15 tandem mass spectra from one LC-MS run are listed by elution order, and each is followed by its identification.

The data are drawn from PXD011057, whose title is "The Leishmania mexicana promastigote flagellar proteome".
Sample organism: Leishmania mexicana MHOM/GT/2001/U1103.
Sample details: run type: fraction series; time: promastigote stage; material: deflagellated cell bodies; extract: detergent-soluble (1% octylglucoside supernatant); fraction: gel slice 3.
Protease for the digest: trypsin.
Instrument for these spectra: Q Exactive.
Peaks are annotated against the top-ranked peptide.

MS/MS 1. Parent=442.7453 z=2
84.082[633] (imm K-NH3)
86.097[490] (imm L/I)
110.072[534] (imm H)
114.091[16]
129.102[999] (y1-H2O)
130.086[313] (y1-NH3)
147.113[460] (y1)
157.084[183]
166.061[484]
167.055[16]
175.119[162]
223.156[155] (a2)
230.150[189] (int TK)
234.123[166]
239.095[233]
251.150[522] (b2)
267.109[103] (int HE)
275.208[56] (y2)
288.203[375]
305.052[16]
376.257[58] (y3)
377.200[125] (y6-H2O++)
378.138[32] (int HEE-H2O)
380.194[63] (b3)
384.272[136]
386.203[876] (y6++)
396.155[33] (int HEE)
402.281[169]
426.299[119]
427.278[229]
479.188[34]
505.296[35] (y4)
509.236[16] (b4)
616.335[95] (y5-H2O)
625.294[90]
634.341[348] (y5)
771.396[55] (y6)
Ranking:
#1 IHEETKK (99%)
PTMs: none; Matched intensity: 72%; Organism: Leishmania mexicana

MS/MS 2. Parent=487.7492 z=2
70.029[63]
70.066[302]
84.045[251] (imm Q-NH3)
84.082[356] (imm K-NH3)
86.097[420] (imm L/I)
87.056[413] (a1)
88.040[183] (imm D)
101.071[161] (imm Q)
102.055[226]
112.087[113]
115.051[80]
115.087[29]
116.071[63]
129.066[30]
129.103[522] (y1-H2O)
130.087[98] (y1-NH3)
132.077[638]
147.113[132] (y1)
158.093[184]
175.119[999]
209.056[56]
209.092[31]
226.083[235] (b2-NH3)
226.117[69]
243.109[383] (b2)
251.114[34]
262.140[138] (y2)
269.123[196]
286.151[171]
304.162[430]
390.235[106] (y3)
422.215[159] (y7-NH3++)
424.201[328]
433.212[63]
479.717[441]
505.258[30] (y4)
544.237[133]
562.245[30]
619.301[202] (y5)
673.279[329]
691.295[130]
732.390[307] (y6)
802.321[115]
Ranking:
#1 NQINDKDK (99%)
PTMs: none; Matched intensity: 44%; Organism: Leishmania mexicana

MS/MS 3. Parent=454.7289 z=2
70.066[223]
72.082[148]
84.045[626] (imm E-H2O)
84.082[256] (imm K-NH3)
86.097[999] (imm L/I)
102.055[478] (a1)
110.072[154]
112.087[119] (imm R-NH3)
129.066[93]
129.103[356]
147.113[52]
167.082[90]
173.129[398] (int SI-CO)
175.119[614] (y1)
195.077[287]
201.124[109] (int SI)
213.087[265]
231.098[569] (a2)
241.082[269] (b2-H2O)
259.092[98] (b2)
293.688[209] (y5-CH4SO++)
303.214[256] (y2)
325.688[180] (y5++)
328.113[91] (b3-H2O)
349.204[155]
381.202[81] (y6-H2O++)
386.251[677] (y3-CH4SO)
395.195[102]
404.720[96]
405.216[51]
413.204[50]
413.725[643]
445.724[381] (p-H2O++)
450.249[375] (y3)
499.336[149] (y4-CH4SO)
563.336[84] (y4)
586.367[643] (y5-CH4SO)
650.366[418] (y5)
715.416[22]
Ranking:
#1 EESIM[+15.9949]KR (99%)
PTMs: oxidation on M5; Matched intensity: 74%; Organism: Leishmania mexicana

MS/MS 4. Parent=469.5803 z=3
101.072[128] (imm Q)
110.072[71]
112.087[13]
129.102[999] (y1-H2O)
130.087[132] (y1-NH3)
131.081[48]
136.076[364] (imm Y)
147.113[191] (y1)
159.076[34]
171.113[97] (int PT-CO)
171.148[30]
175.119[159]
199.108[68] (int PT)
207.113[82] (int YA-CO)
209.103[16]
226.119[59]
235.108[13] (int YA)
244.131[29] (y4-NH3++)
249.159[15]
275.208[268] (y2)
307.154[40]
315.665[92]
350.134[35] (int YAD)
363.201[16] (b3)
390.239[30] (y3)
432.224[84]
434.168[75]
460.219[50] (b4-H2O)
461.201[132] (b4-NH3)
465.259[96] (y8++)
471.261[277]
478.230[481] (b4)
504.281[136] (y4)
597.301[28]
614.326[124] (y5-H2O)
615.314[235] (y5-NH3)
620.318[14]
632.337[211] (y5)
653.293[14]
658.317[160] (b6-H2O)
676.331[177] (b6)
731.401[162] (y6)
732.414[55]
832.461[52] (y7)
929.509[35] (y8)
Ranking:
#1 KYADPTVQNDKK (99%)
PTMs: none; Matched intensity: 80%; Organism: Leishmania mexicana

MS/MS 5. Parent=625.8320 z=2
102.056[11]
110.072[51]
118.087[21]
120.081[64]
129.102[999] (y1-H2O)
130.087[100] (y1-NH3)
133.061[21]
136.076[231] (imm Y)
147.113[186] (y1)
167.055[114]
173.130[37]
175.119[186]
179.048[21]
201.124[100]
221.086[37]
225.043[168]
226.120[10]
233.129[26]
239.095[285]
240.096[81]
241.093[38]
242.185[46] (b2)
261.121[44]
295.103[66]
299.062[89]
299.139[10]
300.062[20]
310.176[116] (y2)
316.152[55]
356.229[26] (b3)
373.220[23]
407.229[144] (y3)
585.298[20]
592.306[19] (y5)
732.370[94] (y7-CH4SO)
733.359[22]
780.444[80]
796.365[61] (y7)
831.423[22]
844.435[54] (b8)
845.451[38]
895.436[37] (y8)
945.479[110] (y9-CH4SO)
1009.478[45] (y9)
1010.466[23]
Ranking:
#1 LKNVGM[+15.9949]GQPYK (99%)
PTMs: oxidation on M6; Matched intensity: 56%; Organism: Leishmania mexicana

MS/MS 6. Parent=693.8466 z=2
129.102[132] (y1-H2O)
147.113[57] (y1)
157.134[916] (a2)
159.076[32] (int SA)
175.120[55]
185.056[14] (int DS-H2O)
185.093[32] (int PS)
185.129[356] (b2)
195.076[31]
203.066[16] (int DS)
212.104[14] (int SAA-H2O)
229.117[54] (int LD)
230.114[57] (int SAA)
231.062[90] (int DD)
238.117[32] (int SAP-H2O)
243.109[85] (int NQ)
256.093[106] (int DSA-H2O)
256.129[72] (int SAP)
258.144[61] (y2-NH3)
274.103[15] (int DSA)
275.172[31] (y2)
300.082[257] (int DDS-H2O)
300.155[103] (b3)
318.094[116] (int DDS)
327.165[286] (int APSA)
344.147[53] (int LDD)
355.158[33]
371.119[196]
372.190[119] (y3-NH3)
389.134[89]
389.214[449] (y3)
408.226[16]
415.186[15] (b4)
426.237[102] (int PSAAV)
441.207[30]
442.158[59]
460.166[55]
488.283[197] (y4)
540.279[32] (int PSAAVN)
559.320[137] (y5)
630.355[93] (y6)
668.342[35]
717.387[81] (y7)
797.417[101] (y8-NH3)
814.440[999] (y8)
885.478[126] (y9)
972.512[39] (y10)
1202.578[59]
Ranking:
#1 ALDDSAPSAAVNQK (99%)
PTMs: none; Matched intensity: 89%; Organism: Leishmania mexicana

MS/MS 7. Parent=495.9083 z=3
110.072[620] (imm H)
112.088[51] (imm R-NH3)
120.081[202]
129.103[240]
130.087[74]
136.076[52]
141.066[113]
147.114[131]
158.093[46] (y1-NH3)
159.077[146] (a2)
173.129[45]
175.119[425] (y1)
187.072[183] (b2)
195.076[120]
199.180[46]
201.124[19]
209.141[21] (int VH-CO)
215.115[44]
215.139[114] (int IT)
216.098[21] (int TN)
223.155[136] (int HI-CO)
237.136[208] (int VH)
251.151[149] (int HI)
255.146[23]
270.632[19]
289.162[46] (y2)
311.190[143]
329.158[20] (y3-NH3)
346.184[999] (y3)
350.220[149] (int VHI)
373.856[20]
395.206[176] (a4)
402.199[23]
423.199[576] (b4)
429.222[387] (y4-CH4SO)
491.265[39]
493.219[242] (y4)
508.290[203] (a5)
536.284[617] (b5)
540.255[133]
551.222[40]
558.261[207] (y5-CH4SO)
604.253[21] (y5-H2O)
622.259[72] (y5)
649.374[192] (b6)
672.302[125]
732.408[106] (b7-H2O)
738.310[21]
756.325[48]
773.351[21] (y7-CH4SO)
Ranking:
#1 GEVHIITNEM[+15.9949]GNR (99%)
PTMs: oxidation on M10; Matched intensity: 78%; Organism: Leishmania mexicana

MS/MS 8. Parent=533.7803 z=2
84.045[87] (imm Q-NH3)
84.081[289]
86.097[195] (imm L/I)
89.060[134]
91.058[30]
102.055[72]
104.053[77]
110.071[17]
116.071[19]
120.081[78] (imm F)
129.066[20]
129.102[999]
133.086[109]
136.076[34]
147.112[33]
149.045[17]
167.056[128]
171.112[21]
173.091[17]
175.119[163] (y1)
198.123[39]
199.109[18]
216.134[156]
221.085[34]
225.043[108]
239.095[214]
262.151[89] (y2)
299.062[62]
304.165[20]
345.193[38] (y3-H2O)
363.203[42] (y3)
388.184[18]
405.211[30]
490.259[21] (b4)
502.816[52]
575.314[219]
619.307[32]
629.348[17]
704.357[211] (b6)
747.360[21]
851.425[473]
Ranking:
#1 TLFQDVTSR (95%)
PTMs: none; Matched intensity: 21%; Organism: Leishmania mexicana

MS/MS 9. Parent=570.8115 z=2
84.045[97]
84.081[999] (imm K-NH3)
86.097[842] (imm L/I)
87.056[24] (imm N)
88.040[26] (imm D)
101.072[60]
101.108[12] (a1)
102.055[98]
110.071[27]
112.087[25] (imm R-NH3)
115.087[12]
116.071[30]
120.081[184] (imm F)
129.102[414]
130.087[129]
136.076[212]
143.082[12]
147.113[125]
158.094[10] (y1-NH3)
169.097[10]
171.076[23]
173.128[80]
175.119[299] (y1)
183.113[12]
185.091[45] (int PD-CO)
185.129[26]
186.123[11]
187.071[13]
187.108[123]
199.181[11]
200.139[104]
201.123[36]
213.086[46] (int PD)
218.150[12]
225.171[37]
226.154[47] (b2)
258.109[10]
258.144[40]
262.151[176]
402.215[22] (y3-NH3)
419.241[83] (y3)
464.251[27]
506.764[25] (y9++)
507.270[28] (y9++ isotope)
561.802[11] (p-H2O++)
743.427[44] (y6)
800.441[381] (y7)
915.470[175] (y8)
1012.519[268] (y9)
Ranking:
#1 KPDGPLNPFR (99%)
PTMs: none; Matched intensity: 65%; Organism: Leishmania mexicana

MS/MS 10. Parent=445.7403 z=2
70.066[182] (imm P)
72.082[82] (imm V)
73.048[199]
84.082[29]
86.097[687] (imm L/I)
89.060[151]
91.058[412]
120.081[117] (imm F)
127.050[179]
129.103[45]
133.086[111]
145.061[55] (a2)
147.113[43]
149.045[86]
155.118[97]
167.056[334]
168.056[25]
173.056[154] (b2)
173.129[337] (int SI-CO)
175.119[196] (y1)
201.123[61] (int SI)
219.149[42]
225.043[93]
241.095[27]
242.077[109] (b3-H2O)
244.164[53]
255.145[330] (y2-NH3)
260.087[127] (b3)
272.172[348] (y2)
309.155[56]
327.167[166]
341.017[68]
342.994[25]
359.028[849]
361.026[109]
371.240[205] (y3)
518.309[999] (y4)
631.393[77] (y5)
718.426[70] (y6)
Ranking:
#1 GDSIFVPR (99%)
PTMs: none; Matched intensity: 56%; Organism: Leishmania mexicana

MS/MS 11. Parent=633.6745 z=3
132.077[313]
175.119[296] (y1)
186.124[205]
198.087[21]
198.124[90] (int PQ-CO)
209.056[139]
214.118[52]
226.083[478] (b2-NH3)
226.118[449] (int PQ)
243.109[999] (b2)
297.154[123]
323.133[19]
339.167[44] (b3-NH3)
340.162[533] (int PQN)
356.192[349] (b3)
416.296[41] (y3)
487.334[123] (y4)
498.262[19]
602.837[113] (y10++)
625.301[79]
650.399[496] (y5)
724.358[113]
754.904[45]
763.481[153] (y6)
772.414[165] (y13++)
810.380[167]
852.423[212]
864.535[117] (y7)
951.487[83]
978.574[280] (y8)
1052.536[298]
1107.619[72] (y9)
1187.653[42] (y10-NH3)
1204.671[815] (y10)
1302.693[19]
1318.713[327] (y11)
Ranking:
#1 NQLPQNPENTIYAIKR (99%)
PTMs: none; Matched intensity: 76%; Organism: Leishmania mexicana

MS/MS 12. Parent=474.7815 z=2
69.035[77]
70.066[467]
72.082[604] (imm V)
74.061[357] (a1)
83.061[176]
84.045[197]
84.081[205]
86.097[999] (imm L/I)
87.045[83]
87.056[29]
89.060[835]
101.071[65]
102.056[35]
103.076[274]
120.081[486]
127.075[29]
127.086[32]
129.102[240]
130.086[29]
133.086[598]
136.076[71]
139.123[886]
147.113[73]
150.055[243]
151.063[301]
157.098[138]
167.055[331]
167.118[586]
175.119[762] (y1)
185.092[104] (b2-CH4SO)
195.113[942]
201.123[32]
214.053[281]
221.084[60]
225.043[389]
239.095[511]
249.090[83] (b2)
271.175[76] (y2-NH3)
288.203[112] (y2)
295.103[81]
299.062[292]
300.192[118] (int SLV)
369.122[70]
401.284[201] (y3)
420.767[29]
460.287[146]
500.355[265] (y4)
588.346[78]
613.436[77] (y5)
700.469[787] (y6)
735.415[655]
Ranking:
#1 TM[+15.9949]SLVLLR (99%)
PTMs: oxidation on M2; Matched intensity: 31%; Organism: Leishmania mexicana

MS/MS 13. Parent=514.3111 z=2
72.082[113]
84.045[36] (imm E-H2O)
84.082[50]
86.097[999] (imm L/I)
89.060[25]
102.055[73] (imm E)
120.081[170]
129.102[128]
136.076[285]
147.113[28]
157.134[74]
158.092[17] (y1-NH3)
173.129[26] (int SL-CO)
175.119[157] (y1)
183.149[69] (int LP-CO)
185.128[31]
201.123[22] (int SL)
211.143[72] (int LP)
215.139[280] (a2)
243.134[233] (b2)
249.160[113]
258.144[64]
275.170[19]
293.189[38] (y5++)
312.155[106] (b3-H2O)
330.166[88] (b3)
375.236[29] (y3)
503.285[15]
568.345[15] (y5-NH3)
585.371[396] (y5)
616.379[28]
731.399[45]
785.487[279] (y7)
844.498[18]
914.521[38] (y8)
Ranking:
#1 LESLPLLSR (99%)
PTMs: none; Matched intensity: 71%; Organism: Leishmania mexicana

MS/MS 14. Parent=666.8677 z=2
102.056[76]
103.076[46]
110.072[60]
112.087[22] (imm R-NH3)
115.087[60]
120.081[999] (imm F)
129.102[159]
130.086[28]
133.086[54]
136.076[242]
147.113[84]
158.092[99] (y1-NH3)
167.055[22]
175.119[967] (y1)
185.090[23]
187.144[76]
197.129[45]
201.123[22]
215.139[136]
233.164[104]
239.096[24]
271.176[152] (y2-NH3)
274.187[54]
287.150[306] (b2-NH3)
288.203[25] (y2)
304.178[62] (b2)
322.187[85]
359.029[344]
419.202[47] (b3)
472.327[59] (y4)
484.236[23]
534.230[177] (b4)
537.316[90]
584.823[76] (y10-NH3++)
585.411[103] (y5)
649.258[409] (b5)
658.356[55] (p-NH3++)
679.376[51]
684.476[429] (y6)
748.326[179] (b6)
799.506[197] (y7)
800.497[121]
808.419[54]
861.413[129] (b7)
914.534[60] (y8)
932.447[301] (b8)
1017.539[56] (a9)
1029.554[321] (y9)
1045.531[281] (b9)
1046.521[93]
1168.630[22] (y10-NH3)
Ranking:
#1 FRDDDVLALIR (99%)
PTMs: none; Matched intensity: 72%; Organism: Leishmania mexicana

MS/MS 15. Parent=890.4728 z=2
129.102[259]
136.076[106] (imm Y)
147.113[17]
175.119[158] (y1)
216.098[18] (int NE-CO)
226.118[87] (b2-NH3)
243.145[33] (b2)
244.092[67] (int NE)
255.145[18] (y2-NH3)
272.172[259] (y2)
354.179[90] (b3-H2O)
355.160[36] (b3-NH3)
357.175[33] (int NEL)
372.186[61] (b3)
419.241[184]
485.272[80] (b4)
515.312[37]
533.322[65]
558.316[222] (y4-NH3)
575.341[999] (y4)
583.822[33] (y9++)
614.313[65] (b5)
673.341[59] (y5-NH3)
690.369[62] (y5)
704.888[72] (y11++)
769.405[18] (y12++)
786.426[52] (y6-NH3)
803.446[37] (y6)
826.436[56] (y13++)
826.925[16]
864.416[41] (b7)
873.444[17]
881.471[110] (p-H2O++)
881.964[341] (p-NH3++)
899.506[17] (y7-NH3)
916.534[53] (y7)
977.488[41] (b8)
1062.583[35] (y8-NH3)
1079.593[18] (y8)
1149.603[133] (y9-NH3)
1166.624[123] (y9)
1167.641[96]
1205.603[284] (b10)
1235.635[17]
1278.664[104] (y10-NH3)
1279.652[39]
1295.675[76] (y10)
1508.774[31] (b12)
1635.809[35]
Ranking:
#1 KNELESYILDFRPR (99%)
PTMs: none; Matched intensity: 84%; Organism: Leishmania mexicana